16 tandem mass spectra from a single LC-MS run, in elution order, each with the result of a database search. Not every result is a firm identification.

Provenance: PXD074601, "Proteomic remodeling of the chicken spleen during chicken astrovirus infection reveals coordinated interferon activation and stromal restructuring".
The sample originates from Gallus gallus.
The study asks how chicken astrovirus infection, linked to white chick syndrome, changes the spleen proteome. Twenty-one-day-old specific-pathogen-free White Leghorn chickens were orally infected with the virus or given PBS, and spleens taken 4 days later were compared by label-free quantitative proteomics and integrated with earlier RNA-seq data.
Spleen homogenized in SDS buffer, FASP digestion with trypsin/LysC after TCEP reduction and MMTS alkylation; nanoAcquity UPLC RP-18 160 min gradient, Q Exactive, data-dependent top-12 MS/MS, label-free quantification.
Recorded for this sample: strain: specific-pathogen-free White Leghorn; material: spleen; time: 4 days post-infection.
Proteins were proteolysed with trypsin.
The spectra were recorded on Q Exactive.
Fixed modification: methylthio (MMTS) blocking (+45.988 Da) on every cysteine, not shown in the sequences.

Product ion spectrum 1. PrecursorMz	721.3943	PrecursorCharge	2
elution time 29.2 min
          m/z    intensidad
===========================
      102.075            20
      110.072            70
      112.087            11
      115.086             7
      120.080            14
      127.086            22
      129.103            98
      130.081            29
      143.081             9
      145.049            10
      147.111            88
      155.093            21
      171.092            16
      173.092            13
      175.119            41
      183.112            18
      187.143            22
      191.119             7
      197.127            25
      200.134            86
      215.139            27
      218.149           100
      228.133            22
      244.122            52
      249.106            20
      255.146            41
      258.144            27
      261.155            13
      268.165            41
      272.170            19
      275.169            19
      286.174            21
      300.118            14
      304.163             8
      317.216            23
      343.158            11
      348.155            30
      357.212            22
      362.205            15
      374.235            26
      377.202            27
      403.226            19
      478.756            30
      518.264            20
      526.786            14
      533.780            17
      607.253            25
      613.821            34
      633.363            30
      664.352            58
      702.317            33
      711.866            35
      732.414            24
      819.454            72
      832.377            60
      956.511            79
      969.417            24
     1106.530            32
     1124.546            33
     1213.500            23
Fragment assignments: 147.111 is y1 +K, 218.149 is y2 +A, 317.216 is y3 +V, 633.363 is y7, 732.414 is y8 +V, 819.454 is y9 +S, 956.511 is y10 +H, 478.756 is y10²⁺, 613.821 is y13²⁺ +AAQ, 664.352 is y14²⁺ +T, 215.139 is b2 +IT, 286.174 is b3 +A, 357.212 is b4 +A, 1124.546 is b12, 129.103 is y1-H2O, 533.780 is y11-H2O²⁺, 197.127 is b2-H2O, 268.165 is b3-H2O, 518.264 is b11-H2O²⁺, 187.143 is a2, 115.086 is internal AA-CO, 143.081 is internal AA, 173.092 is internal TA, 258.144 is internal VTG, 110.072 is imm(H)
Best candidate: ITAAQHSVTGSAVAK as its M+1 isotope
Certainty: secure
Alternatives: nothing close
Bonds covered: 11 of 14 | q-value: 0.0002

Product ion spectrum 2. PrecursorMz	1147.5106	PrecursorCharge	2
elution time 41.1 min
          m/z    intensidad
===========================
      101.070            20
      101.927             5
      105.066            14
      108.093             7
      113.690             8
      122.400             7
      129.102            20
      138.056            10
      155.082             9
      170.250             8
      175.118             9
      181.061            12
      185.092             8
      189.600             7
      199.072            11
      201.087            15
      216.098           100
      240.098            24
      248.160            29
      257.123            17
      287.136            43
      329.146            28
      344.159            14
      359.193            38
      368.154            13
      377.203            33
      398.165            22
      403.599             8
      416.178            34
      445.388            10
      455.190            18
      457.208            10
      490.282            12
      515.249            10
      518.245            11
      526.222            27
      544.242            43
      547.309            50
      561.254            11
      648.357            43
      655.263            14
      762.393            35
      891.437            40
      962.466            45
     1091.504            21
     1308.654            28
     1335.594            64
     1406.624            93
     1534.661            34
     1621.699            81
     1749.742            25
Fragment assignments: 248.160 is y2 +TK, 377.203 is y3 +E, 490.282 is y4 +I, 547.309 is y5 +G, 648.357 is y6 +T, 762.393 is y7 +N, 891.437 is y8 +E, 962.466 is y9 +A, 1091.504 is y10 +E, 1335.594 is y12 +DE, 1406.624 is y13 +A, 1534.661 is y14 +Q, 1621.699 is y15 +S, 216.098 is b2 +SQ, 287.136 is b3 +A, 416.178 is b4 +E, 544.242 is b5 +Q, 129.102 is y1-H2O, 359.193 is y3-H2O, 199.072 is b2-NH3, 398.165 is b4-H2O, 526.222 is b5-H2O, 655.263 is b6-NH3, 201.087 is internal AE, 257.123 is internal QQ, 329.146 is internal QAE, 101.070 is imm(Q)
Best candidate: SQAEQQSQADEEAENTGIETK as its M+1 isotope
Certainty: secure
Alternatives: nothing close
Bonds covered: 17 of 20 | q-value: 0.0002

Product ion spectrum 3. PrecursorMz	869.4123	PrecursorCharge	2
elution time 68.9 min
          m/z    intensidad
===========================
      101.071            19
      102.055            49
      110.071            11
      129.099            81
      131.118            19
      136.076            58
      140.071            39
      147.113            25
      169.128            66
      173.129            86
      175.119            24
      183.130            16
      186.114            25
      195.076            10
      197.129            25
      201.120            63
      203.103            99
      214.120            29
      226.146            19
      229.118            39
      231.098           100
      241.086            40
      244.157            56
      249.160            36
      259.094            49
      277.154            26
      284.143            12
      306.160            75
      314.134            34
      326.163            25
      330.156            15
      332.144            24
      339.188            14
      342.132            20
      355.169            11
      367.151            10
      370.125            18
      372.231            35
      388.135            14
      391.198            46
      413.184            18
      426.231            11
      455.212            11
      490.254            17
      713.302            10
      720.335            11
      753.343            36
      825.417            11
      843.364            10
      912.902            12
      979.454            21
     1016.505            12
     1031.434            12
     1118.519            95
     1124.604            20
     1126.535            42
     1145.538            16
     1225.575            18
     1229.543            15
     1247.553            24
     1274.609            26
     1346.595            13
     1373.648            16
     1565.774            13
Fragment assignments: 147.113 is y1 +K, 490.254 is y4 +DVE, 720.335 is y6 +TE, 1247.553 is y11, 277.154 is b2 +YL, 391.198 is b3 +N, 1118.519 is b10, 1229.543 is y11-H2O, 249.160 is a2, 102.055 is imm(E), 136.076 is imm(Y)
Best candidate: YLNVEPAETTEDVEK as its M+1 isotope
Certainty: secure
Alternatives: nothing close
Bonds covered: 7 of 14 | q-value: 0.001 | Protein match: SAFB-like transcription modulator (SLTM, A0A8V0ZSL6) | Protein's organism: Gallus gallus

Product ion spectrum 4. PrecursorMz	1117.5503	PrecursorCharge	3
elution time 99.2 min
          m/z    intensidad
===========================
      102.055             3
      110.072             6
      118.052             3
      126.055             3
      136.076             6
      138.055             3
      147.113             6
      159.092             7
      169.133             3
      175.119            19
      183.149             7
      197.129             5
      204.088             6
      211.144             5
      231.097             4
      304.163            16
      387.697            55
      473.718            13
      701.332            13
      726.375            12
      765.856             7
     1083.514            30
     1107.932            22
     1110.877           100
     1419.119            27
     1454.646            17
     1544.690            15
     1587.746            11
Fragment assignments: 175.119 is y1 +R, 304.163 is y2 +E, 387.697 is y6²⁺, 473.718 is y8²⁺ +GD, 701.332 is y12²⁺, 765.856 is y13²⁺ +E, 197.129 is b2 +VP, 1587.746 is b29²⁺, 1454.646 is y26-H2O²⁺, 169.133 is a2, 1110.877 is precursor-H2O³⁺, 183.149 is internal PL-CO, 211.144 is internal PL, 102.055 is imm(E)
Best candidate: VPLLAPEDGREDVIANEELVNEGDGRQEER as its M+2 isotope
Certainty: uncertain
Alternatives: nothing close

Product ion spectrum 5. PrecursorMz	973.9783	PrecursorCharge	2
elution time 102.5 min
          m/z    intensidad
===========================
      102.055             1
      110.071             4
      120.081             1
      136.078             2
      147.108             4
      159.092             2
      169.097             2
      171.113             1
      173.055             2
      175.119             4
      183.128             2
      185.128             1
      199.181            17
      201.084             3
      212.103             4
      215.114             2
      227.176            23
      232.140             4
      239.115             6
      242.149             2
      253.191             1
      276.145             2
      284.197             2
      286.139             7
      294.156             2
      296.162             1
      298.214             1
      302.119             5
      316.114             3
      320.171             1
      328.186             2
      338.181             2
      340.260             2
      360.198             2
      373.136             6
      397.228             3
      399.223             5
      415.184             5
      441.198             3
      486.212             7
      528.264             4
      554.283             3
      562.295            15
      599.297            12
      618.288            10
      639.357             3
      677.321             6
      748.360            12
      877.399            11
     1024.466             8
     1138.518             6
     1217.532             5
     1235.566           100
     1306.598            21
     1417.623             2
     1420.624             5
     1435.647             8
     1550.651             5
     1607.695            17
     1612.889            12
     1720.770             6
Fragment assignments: 175.119 is y1 +R, 232.140 is y2 +G, 360.198 is y3 +Q, 562.295 is y5 +TT, 677.321 is y6 +D, 748.360 is y7 +A, 877.399 is y8 +E, 1024.466 is y9 +F, 1138.518 is y10 +N, 1235.566 is y11 +P, 618.288 is y11²⁺, 1306.598 is y12 +A, 1435.647 is y13 +E, 1607.695 is y15 +GD, 1720.770 is y16 +L, 227.176 is b2 +LL, 340.260 is b3 +L, 215.114 is y2-NH3, 1417.623 is y13-H2O, 199.181 is a2, 169.097 is internal AP, 171.113 is internal LG, 173.055 is internal GD, 212.103 is internal PN, 284.197 is internal LLG, 286.139 is internal LGD, 316.114 is internal DEA, 373.136 is internal GDEA, 399.223 is internal LLGD, 415.184 is internal LGDE, 102.055 is imm(E), 120.081 is imm(F)
Best candidate: LLLGDEAPNFEADTTQGR
Certainty: secure
Alternatives: nothing close
Error: +2.0 ppm | Bonds covered: 14 of 17 | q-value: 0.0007 | Protein match: Peroxiredoxin-6 (PRDX6, A0A8V0YL25) | Protein's organism: Gallus gallus

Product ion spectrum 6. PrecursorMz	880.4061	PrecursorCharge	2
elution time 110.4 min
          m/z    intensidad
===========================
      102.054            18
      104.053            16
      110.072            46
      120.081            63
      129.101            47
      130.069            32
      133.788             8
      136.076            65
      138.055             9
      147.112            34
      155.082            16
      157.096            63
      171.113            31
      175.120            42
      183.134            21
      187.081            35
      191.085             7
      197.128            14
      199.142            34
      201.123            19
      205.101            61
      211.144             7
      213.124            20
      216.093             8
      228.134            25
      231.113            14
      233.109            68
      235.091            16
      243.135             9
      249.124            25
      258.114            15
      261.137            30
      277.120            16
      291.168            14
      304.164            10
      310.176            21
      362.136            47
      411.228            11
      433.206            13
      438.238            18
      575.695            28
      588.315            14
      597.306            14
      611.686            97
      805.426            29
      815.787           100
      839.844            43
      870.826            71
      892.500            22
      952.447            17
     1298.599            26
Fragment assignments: 147.112 is y1 +K, 310.176 is y2 +Y, 411.228 is y3 +T, 597.306 is y4 +W, 1298.599 is y10, 362.136 is b3 +TME, 129.101 is y1-H2O, 205.101 is a2, 102.054 is imm(E), 104.053 is imm(M), 110.072 is imm(H), 120.081 is imm(F), 136.076 is imm(Y)
Best candidate: TMEVNTMAHFWTYK as its M+1 isotope
Certainty: favoured
Alternatives: nothing close

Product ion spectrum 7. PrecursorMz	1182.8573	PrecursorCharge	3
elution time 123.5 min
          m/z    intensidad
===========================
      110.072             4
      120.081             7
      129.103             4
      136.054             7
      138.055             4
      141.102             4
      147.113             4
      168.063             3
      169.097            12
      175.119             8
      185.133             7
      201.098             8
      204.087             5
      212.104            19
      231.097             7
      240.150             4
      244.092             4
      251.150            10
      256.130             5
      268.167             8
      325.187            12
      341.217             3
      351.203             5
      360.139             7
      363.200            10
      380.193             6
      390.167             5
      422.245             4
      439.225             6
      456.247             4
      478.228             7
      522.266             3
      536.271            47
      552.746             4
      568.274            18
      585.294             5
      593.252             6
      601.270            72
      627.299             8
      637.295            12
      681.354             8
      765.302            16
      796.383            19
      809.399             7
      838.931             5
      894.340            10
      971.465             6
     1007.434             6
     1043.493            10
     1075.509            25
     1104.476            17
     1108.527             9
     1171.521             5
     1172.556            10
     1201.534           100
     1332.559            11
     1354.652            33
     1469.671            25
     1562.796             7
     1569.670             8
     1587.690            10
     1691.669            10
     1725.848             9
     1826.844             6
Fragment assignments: 175.119 is y1 +R, 363.200 is y3 +TS, 478.228 is y4 +D, 593.252 is y5 +D, 765.302 is y7 +GD, 894.340 is y8 +E, 1007.434 is y9 +L, 1104.476 is y10 +P, 552.746 is y10²⁺, 1201.534 is y11 +P, 601.270 is y11²⁺, 1332.559 is y12 +M, 341.217 is b4, 1587.690 is b16, 1569.670 is b16-H2O, 256.130 is internal ASP, 268.167 is internal PAV, 360.139 is internal TEE, 627.299 is internal PAVTEE
Best candidate: LGLGIDEDDTAAEEASPAVTEEMPPLEGDDDTSR as its M+1 isotope
Certainty: probable
Alternatives: nothing close
Bonds covered: 12 of 33 | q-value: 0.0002 | Protein match: Heat shock protein HSP 90-alpha (HSP90AA1, P11501) | Protein's organism: Gallus gallus

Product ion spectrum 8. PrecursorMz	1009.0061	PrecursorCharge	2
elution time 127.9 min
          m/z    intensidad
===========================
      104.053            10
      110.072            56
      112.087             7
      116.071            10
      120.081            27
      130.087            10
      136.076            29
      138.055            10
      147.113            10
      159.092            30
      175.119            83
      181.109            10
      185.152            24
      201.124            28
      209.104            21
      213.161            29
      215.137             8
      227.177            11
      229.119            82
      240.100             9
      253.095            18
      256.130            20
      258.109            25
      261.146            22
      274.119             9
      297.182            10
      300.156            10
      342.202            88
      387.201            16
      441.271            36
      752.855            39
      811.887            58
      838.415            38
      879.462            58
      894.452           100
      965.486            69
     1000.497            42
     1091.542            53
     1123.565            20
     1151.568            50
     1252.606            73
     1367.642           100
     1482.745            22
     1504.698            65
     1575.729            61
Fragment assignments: 175.119 is y1 +R, 894.452 is y7, 965.486 is y8 +A, 1151.568 is y9 +W, 1252.606 is y10 +T, 1367.642 is y11 +D, 1504.698 is y12 +H, 752.855 is y12²⁺, 1575.729 is y13 +A, 229.119 is b2 +DL, 342.202 is b3 +L, 441.271 is b4 +V, 201.124 is a2, 181.109 is internal AH-CO, 209.104 is internal AH, 213.161 is internal LV, 227.177 is internal LL, 253.095 is internal HD, 104.053 is imm(M), 110.072 is imm(H), 112.087 is imm(R-NH3), 136.076 is imm(Y), 159.092 is imm(W)
Best candidate: DLLVAHDTWAPYQSMLR as its M+1 isotope
Certainty: secure
Alternatives: nothing close
Bonds covered: 10 of 16 | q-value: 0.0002 | Protein match: Phospholipase B-like (PLBD2, F1P0Z3) | Protein's organism: Gallus gallus

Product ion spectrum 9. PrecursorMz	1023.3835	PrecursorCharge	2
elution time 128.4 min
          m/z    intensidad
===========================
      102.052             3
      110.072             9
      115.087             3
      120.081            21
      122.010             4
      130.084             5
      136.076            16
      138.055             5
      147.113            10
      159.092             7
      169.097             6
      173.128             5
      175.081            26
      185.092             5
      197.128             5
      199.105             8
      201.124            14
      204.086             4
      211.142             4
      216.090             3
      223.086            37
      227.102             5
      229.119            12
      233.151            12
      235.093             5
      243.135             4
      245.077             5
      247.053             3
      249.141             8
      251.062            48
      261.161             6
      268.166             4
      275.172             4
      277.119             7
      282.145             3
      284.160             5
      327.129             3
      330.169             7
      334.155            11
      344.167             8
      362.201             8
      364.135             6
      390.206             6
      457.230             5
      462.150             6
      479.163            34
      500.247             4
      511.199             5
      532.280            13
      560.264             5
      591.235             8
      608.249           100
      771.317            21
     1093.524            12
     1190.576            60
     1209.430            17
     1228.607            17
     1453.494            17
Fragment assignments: 147.113 is y1 +K, 275.172 is y2 +Q, 362.201 is y3 +S, 511.199 is y4 +C, 608.249 is y5 +P, 771.317 is y6 +Y, 1209.430 is y10, 1453.494 is y12 +DE, 364.135 is b3 +TCI, 479.163 is b4 +D, 591.235 is y5-NH3, 457.230 is internal IDID, 462.150 is internal PCSQ, 136.076 is imm(Y)
Best candidate: TCIDIDECSTTYPCSQK as its M+1 isotope
Certainty: secure
Alternatives: nothing close
Bonds covered: 10 of 16 | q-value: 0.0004 | Protein match: Low-density lipoprotein receptor-related protein 1 (LRP1, P98157) | Protein's organism: Gallus gallus

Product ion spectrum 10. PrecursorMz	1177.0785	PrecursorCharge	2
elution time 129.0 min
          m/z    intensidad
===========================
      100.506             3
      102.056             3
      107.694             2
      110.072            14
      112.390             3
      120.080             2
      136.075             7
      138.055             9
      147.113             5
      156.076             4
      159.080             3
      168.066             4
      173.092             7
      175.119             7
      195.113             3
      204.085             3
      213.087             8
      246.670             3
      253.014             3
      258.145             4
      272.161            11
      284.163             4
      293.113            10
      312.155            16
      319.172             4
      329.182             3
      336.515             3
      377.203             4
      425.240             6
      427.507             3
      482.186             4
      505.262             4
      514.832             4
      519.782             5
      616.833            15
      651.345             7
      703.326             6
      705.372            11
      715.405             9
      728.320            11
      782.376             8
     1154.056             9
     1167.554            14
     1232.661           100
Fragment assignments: 147.113 is y1 +K, 377.203 is y3 +TE, 705.372 is y6 +SQL, 173.092 is b2 +TA, 272.161 is b3 +V, 651.345 is b6 +LEH, 782.376 is b7 +M, 258.145 is y2-H2O, 1167.554 is precursor-H2O²⁺, 329.182 is internal SQL, 102.056 is imm(E), 110.072 is imm(H)
Best candidate: TAVLEHMEELEEHVSQLTEK as its M+1 isotope
Certainty: probable
Alternatives: nothing close
Bonds covered: 7 of 19 | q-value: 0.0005 | Protein match: Formin like 1 (FMNL1, A0A8V0ZV84) | Protein's organism: Gallus gallus

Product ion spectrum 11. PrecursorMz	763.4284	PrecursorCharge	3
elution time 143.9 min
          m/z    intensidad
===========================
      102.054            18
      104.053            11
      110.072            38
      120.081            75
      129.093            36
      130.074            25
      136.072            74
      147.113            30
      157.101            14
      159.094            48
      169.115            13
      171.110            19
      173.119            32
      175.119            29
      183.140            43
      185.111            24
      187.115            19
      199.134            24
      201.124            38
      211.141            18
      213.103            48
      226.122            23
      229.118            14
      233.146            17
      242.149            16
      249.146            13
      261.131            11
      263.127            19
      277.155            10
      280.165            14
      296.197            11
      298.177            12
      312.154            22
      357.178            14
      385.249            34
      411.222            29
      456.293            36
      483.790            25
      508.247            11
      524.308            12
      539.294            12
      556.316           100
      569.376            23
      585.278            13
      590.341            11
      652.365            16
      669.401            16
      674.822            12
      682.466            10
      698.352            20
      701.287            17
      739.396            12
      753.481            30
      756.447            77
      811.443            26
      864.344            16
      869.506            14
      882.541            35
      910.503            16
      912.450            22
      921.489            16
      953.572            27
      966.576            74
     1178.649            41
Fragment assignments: 175.119 is y1 +R, 556.316 is y5, 669.401 is y6 +I, 756.447 is y7 +S, 869.506 is y8 +I, 966.576 is y9 +P, 483.790 is y9²⁺, 1178.649 is y11 +PD, 312.154 is b3 +DPV, 411.222 is b4 +V, 524.308 is b5 +L, 652.365 is b6 +Q, 739.396 is b7 +S, 539.294 is y5-NH3, 921.489 is b9-H2O, 280.165 is internal PIS-H2O, 296.197 is internal PVV, 298.177 is internal PIS
Best candidate: DPVVLQSLSVAPDPISIPGNLR as its M+1 isotope
Certainty: secure
Alternatives: nothing close
Bonds covered: 12 of 21 | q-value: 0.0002 | Protein match: Ganglioside GM2 activator (GM2A, A0A8V0Z086) | Protein's organism: Gallus gallus

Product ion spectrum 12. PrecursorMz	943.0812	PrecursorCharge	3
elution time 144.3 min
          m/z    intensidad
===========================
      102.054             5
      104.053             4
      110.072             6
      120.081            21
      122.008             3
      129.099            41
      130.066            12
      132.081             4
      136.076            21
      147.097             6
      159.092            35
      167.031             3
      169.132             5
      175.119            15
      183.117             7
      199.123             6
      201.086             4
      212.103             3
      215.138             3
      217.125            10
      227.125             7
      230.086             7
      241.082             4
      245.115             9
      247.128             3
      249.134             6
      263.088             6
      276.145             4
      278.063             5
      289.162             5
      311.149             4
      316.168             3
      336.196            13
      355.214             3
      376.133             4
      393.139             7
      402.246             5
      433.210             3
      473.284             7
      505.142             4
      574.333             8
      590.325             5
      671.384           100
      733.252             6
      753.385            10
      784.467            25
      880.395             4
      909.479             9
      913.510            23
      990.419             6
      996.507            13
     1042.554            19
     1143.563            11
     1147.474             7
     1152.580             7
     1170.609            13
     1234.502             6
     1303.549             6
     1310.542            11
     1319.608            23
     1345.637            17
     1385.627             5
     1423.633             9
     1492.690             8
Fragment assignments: 175.119 is y1 +R, 289.162 is y2 +N, 402.246 is y3 +L, 473.284 is y4 +A, 574.333 is y5 +T, 671.384 is y6 +P, 336.196 is y6²⁺, 784.467 is y7 +L, 913.510 is y8 +E, 1042.554 is y9 +E, 1170.609 is y10 +Q, 1319.608 is y11 +C, 227.125 is b2-H2O, 355.214 is b3-H2O, 1303.549 is b11-H2O, 278.063 is internal CQ, 505.142 is internal PECE, 733.252 is internal PECELD, 102.054 is imm(E), 104.053 is imm(M), 159.092 is imm(W)
Best candidate: LMKPECELDESWCQEELPTALNR as its M+1 isotope
Certainty: secure
Alternatives: nothing close
Bonds covered: 11 of 22 | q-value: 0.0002 | Protein match: GCN1 activator of EIF2AK4 (GCN1, A0A8V0ZCN4) | Protein's organism: Gallus gallus

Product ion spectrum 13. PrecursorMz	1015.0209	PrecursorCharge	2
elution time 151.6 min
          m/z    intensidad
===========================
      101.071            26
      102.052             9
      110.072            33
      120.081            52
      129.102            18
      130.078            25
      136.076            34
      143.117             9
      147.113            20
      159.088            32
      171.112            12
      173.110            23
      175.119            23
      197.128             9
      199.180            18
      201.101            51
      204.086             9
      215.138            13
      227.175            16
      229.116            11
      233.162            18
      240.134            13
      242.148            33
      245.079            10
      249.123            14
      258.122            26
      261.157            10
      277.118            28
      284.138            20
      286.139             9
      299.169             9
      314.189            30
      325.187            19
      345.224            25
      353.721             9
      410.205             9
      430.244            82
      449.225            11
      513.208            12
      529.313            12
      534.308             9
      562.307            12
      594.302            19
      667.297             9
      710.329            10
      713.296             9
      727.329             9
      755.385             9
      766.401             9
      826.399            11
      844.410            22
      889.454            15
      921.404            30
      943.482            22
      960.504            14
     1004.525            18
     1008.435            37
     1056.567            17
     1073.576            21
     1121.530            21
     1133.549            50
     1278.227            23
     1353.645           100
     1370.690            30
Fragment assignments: 147.113 is y1 +K, 430.244 is y3 +PW, 529.313 is y4 +V, 844.410 is y7 +ADE, 943.482 is y8 +V, 1056.567 is y9 +I, 1370.690 is y11 +WQ, 129.102 is y1-H2O, 755.385 is y6-H2O, 826.399 is y7-H2O, 101.071 is imm(Q), 159.088 is imm(W)
Best candidate: AELQGSAWQIVADEVPWK as its M+2 isotope
Certainty: probable
Alternatives: nothing close
Bonds covered: 7 of 17 | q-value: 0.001 | Protein match: LAS1 like ribosome biosis factor (LAS1L, A0A8V0YSK4) | Protein's organism: Gallus gallus

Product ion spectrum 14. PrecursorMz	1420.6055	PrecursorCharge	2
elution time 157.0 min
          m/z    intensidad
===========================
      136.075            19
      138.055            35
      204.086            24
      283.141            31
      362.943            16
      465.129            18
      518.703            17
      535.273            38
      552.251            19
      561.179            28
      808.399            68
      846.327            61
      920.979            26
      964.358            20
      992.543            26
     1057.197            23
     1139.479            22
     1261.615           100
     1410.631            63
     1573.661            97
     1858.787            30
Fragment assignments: 535.273 is y5, 808.399 is y8 +SSV, 992.543 is y10 +AI, 1261.615 is y13 +PGD, 1410.631 is y14 +C, 1573.661 is y15 +Y, 964.358 is b9-NH3, 283.141 is internal PGQ, 561.179 is internal PGQCE, 136.075 is imm(Y)
Best candidate: LGYSPGQCEWVYCPGDAISSVATSEK as its M+1 isotope
Certainty: uncertain
Alternatives: nothing close

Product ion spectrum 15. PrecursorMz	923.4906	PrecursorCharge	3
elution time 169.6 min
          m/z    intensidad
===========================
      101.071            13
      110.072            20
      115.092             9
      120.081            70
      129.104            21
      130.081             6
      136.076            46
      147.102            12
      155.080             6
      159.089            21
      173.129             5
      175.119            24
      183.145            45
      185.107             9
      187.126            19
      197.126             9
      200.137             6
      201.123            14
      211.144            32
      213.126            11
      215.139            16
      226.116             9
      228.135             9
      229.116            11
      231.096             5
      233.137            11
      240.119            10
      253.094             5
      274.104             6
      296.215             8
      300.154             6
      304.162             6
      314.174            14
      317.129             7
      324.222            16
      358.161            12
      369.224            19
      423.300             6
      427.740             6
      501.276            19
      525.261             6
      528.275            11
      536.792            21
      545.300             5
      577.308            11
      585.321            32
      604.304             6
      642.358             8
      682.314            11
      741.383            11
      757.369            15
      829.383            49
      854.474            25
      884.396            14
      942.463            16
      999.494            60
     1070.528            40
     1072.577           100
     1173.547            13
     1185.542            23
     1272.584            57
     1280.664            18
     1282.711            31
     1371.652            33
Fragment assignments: 175.119 is y1 +R, 304.162 is y2 +E, 682.314 is y5 +NTY, 829.383 is y6 +F, 942.463 is y7 +I, 999.494 is y8 +G, 1070.528 is y9 +A, 1185.542 is y10 +D, 1272.584 is y11 +S, 1371.652 is y12 +V, 528.275 is b5, 314.174 is b6²⁺ +V, 741.383 is b7 +N, 854.474 is b8 +I, 427.740 is b8²⁺, 501.276 is b9²⁺ +F, 1072.577 is b10 +A, 536.792 is b10²⁺, 585.321 is b11²⁺ +P, 1282.711 is b12 +I, 211.144 is internal PI, 228.135 is internal NI, 274.104 is internal SDA, 101.071 is imm(Q), 120.081 is imm(F), 136.076 is imm(Y)
Best candidate: KGQDVVNIFAPIIVSDAGIFNTYER as its M+2 isotope
Certainty: secure
Alternatives: nothing close
Bonds covered: 18 of 24 | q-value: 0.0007 | Protein match: All-trans-retinol 13,14-reductase (RETSAT, A0A8V0ZCJ6) | Protein's organism: Gallus gallus

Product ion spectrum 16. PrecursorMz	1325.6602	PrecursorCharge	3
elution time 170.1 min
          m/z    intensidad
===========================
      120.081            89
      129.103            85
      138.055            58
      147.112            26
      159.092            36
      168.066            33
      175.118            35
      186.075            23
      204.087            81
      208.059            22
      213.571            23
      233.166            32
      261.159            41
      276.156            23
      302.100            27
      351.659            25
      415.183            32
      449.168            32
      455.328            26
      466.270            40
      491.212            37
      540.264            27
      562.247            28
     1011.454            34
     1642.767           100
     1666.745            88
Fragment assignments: 147.112 is y1 +K, 276.156 is y2 +E, 540.264 is y4 +YT, 1011.454 is y8, 1642.767 is y28²⁺, 261.159 is b2 +FL, 491.212 is b4 +DD, 562.247 is b5 +A, 129.103 is y1-H2O, 233.166 is a2, 302.100 is internal DDA, 415.183 is internal LDDA, 120.081 is imm(F)
Best candidate: FLDDAKPLYQLEVLATDFNNPTEAEKEINDYTEK as its M+1 isotope
Certainty: uncertain
Alternatives: nothing close